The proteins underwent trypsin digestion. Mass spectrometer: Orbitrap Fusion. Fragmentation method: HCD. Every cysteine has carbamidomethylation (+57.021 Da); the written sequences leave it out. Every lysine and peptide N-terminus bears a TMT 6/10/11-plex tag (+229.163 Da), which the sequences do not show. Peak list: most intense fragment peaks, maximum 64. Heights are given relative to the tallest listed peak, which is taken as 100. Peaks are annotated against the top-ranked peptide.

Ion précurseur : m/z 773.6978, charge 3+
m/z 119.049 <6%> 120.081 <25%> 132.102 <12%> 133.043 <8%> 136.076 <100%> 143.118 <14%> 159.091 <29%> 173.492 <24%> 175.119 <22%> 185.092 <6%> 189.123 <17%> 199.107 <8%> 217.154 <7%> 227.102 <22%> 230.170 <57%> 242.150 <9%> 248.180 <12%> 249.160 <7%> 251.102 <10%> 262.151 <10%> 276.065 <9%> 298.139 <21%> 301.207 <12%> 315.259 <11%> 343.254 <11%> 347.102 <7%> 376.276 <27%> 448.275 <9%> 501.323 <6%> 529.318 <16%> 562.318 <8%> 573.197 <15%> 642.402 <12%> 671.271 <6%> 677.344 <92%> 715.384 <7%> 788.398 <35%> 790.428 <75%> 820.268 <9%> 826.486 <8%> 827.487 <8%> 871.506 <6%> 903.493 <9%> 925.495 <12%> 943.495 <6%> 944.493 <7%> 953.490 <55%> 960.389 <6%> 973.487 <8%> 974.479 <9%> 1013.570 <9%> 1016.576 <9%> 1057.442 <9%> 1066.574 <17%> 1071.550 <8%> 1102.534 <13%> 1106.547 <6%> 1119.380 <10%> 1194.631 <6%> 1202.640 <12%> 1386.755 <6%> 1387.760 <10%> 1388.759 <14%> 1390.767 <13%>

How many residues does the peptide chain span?
18 residues.

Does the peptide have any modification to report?
None.

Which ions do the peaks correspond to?
y1 at 132.102, y2 at 189.123, b1 at 301.207, b2 at 448.275, b3 at 562.318, b4 at 677.344, b5 at 790.428, b6 at 953.490, b7 at 1066.574, b8 at 1194.631, a6 at 925.495, int SP at 185.092, int PE-CO at 199.107, int PE at 227.102, int LQ at 242.150, int CD at 276.065, int PEA at 298.139, int ACD at 347.102, int PEACD at 573.197, imm F at 120.081, imm C(cam) at 133.043, imm Y at 136.076, intact tag at 230.170

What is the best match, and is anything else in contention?
* AFNDLYLQNSPEACDYGL - 0.99

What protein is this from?
Glutathione S-transferase omega-1 (GSTO1, Q9N1F5), residues 224 to 241; it is shared, with other genes numbering 3.

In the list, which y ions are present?
y1 and y2.

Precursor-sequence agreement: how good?
Referenced to the computed m/z of 773.6982, the error is -0.5 ppm.

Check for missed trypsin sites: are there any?
None.